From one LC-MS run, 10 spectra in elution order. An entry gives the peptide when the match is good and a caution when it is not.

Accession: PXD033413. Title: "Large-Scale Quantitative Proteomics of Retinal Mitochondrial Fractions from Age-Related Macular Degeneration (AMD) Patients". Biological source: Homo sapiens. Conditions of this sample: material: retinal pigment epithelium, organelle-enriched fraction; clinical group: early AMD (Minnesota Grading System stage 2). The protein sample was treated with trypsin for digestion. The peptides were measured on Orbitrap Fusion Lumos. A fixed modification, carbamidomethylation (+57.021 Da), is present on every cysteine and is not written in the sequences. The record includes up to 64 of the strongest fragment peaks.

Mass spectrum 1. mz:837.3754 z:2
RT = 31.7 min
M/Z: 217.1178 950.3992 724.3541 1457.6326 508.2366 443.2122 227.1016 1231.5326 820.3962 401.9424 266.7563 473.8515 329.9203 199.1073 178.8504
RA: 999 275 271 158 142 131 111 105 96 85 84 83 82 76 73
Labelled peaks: y(2)-H2O = 199.1073, y(2) = 217.1178, int PE = 227.1016, y(4) = 443.2122, int PPSPE = 508.2366, y(7) = 724.3541, b(7) = 950.3992, b(10) = 1231.5326, b(12) = 1457.6326
Match: KFQEQECPPSPEPT
Confidence in the match: 60%

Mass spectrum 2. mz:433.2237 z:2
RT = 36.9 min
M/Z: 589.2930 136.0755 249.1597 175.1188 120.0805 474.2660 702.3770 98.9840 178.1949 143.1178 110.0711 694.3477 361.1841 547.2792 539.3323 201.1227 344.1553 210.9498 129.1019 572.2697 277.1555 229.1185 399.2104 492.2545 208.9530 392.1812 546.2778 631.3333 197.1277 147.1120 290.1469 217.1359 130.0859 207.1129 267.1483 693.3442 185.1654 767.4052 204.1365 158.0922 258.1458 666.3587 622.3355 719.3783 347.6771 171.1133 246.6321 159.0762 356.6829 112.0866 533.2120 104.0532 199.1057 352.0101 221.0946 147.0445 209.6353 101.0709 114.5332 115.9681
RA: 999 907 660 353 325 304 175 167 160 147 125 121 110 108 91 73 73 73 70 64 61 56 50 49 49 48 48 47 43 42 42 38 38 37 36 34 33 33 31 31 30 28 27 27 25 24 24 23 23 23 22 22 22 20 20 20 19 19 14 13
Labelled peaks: immonium R-NH3 = 112.0866, immonium Y = 136.0755, y(1)-NH3 = 158.0922, y(1) = 175.1188, int ID-CO = 201.1227, int ID = 229.1185, a(2) = 249.1597, b(2) = 277.1555, y(2) = 290.1469, y(3)-NH3 = 344.1553, y(3) = 361.1841, b(3) = 392.1812, y(4) = 474.2660, y(5)-NH3 = 572.2697, y(5) = 589.2930, y(6) = 702.3770
Match: YIDIADR
Confidence in the match: 99%

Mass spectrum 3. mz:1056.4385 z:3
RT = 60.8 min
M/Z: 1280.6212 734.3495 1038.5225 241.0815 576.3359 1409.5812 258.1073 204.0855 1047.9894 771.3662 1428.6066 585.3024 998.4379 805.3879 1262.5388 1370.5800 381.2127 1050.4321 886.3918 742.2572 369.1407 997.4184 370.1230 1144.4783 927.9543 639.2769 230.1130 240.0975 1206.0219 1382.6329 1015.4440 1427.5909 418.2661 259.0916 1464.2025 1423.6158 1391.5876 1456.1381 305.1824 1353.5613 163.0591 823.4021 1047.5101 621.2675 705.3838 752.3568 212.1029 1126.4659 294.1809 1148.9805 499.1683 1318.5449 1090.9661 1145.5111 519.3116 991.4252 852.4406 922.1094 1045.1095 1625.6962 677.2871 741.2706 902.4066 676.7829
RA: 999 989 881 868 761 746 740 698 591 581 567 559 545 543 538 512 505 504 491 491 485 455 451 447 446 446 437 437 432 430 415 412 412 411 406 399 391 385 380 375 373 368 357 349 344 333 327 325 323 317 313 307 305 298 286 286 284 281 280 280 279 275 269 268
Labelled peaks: none made
Match: no confident match

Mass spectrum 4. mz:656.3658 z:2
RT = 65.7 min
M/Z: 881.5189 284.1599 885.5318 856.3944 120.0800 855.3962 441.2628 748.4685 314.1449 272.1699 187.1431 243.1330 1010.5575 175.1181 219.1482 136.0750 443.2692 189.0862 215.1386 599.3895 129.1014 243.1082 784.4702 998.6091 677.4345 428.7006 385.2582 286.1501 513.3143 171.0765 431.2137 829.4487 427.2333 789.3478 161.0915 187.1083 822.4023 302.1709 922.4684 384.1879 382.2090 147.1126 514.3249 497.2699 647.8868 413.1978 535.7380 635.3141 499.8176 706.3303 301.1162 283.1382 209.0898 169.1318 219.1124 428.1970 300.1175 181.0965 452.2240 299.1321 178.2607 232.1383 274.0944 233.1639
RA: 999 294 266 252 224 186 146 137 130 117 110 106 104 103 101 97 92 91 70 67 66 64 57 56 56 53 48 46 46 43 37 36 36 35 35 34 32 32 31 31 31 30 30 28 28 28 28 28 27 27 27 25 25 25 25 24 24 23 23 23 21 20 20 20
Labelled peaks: a(2) = 161.0915, b(2)-H2O = 171.0765, y(1) = 175.1181, int TL-CO = 187.1431, b(2) = 189.0862, int TL = 215.1386, int LE = 243.1330, y(2) = 272.1699, int PGQ = 283.1382, b(3)-H2O = 284.1599, b(3) = 302.1709, int PGQT = 384.1879, y(3) = 385.2582, b(4)-H2O = 413.1978, b(4) = 431.2137, y(8)++ = 441.2628, y(9)-NH3++ = 497.2699, y(5) = 599.3895, y(7) = 784.4702, y(8) = 881.5189, y(9) = 1010.5575
Match: STLEPGQTLLPR
Confidence in the match: 99%

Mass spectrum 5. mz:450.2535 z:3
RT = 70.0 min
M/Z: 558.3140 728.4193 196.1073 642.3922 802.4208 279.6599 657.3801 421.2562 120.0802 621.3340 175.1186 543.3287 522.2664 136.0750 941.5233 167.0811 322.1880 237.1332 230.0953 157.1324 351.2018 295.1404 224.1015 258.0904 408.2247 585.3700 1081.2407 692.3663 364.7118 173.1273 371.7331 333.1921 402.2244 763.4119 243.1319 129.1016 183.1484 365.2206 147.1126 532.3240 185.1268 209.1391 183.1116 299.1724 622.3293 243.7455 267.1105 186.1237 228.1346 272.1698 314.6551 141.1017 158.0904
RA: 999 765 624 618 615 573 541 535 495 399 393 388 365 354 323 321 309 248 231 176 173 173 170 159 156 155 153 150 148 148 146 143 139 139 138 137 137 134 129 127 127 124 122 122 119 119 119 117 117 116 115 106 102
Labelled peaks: immonium F = 120.0802, int AI-CO = 157.1324, y(1)-NH3 = 158.0904, int S(-h2o)P = 167.0811, y(1) = 175.1186, int AI = 185.1268, a(3) = 196.1073, int VH-CO = 209.1391, b(3) = 224.1015, int IN = 228.1346, int VH = 237.1332, y(4)++ = 279.6599, b(4) = 295.1404, int AIN = 299.1724, y(2) = 322.1880, int S(-h2o)PAI = 351.2018, y(6)++ = 364.7118, b(5) = 408.2247, y(3) = 421.2562, b(6) = 522.2664, y(4) = 558.3140, b(7) = 621.3340, y(5) = 657.3801, b(8) = 692.3663, y(6) = 728.4193, y(8) = 941.5233
Match: GS(-h2o)PAINVAVHVFR
Confidence in the match: 80%

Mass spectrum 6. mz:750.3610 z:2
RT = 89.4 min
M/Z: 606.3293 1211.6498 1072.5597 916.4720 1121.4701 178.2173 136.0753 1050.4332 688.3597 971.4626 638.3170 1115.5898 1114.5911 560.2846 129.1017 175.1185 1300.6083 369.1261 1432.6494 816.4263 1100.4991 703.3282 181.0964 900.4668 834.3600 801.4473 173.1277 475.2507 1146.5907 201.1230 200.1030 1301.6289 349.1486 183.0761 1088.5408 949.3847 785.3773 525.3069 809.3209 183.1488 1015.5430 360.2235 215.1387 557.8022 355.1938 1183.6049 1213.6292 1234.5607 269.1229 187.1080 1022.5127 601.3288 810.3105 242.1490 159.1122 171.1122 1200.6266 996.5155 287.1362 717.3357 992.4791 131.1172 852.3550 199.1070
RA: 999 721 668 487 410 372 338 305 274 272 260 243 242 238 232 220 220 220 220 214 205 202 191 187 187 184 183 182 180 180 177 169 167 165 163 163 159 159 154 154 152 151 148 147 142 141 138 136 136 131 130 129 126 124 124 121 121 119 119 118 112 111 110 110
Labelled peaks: y(1)-H2O = 129.1017, immonium Y = 136.0753, b(2)-NH3 = 183.0761, b(2) = 200.1030, b(3)-H2O = 269.1229, b(3) = 287.1362, y(3) = 360.2235, y(4) = 475.2507, y(5) = 638.3170, y(6) = 785.3773, y(7) = 971.4626, y(8) = 1100.4991, y(10) = 1300.6083
Match: AQSLEWFYN(deam)NVK
Confidence in the match: 98%

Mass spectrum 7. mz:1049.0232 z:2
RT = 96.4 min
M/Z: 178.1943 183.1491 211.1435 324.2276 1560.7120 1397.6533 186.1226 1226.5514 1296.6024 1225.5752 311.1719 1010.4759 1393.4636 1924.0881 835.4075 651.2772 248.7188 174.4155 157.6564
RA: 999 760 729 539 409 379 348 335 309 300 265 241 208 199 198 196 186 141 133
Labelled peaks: a(2) = 186.1226, b(3) = 311.1719, int PIL = 324.2276, y(9) = 1010.4759, y(11) = 1225.5752, y(12) = 1296.6024, y(13) = 1397.6533, y(14) = 1560.7120
Match: NVPILYTASQACLQHPDVA
Confidence in the match: 90%

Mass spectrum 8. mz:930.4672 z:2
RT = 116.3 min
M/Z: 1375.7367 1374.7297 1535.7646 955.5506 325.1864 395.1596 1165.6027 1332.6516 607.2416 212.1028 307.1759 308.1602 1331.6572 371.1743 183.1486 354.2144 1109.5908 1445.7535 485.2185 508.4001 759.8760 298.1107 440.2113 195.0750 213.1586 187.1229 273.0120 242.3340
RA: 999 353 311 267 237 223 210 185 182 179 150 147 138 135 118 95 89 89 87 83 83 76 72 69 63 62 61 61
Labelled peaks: b(2)-NH3 = 195.0750, b(2) = 212.1028, b(3)-H2O = 307.1759, b(3)-NH3 = 308.1602, b(3) = 325.1864, int PLC = 371.1743, b(4) = 485.2185, y(13)-NH3++ = 759.8760, y(10) = 1165.6027, y(12) = 1375.7367, y(13) = 1535.7646
Match: NPLCPLGQTVQ(deam)SELFR
Confidence in the match: 40%
Other contenders: NPLCPLGQ(deam)TVQSELFR - 40%
The site of the modification is ambiguous.

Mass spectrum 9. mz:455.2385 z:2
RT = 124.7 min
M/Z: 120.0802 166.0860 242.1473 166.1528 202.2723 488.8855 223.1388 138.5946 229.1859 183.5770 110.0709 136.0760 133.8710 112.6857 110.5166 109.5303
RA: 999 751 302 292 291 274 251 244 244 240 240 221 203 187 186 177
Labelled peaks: none made
Match: none found

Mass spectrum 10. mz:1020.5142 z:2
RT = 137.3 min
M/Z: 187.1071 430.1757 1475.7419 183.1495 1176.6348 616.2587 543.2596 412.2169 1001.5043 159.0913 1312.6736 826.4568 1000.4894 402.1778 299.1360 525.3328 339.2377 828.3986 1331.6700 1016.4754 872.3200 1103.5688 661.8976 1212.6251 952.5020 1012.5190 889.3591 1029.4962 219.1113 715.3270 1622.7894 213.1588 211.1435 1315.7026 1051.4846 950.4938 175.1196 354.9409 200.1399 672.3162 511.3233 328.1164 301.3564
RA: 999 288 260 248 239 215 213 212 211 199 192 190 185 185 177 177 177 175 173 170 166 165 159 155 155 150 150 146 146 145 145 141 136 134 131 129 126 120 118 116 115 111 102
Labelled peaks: immonium W = 159.0913, a(2) = 183.1495, y(2) = 187.1071, b(2) = 211.1435, int PSN = 299.1360, int KPI = 339.2377, b(4) = 412.2169, int PSNM = 430.1757, y(5) = 525.3328, b(5) = 543.2596, y(8) = 826.4568, b(7) = 828.3986, y(11) = 1212.6251
Match: IPSNMWVEAWETAKPIPA
Confidence in the match: 90%